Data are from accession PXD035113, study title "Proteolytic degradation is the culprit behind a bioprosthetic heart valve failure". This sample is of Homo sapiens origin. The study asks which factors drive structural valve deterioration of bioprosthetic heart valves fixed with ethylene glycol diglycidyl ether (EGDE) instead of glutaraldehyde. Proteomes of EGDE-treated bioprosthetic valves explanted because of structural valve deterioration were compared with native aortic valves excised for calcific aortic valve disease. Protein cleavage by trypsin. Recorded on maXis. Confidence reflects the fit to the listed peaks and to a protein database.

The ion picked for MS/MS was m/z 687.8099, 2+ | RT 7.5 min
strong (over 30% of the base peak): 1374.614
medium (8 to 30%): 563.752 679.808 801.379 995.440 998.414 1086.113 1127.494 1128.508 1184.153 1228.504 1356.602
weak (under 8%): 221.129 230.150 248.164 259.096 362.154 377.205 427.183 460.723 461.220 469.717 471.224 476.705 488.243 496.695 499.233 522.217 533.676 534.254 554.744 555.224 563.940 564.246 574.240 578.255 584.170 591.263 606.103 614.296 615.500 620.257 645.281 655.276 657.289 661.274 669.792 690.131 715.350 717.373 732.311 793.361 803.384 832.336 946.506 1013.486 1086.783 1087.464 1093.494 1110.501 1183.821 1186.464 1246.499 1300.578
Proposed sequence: FTMGHSAHEETK [99%]
Mods: none; Elemental formula: C58H87N17O20S; Calculated mass: 1373.6034 Da; Mass error: +1.3 ppm; Explained intensity: 47%; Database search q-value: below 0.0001; Organism: Homo sapiens; Neutral mass: 1373.605 Da; Order not fixed by the main ion series: F1-T2, H8-E9
Peak assignments:
- a2+, 221.129
- y2-H2O+, 230.150
- y2+, 248.164
- b3-H2O+, 362.154
- y3+, 377.205
- y8-H2O++, 460.723
- y8++, 469.717
- y4-H2O+, 488.243
- y10-H2O++, 554.744
- b10-H2O++, 555.224
- y10++, 563.752
- b5+, 574.240
- b6+, 661.274
- b7+, 732.311
- y7+, 801.379
- y9+, 995.440
- b9+, 998.414
- b11+, 1228.504
- p+, 1374.614